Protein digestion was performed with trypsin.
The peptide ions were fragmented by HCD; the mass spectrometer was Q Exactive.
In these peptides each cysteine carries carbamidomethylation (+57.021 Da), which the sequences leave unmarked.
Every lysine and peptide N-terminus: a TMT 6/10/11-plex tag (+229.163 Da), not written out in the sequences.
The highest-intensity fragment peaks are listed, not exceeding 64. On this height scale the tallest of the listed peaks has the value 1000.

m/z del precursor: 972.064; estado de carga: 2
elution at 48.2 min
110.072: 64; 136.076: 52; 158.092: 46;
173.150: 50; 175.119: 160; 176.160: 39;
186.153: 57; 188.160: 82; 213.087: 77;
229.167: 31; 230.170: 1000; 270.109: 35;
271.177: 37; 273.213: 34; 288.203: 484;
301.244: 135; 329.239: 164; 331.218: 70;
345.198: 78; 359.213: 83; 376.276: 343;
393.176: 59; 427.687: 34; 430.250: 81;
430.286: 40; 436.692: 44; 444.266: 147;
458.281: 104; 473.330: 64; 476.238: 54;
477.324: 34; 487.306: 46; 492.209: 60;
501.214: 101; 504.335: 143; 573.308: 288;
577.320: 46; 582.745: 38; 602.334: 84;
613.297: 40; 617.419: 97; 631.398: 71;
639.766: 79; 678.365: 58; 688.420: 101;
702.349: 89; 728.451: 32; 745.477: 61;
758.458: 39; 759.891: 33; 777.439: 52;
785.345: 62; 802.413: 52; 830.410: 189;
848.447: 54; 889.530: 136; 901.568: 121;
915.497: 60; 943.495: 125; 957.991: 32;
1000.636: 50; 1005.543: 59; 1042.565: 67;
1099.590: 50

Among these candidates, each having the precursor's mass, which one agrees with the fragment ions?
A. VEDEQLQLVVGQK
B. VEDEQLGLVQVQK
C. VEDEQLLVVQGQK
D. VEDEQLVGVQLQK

Final answer: D, VEDEQLVGVQLQK. The b and y ion matches total 9 for A, 9 for B, 9 for C and 14 for D.

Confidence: 0.99
Peaks accounted for: 230.170 whole tag | 301.244 a1 | 329.239 b1 | 376.276 y1 | 430.286 a2 | 458.281 b2 | 487.306 y2-NH3 | 504.335 y2 | 573.308 b3 | 617.419 y3 | 702.349 b4 | 728.451 y4-NH3 | 745.477 y4 | 802.413 a5 | 830.410 b5 | 901.568 y6 | 915.497 a6 | 943.495 b6 | 1000.636 y7 | 1042.565 b7 | 1099.590 b8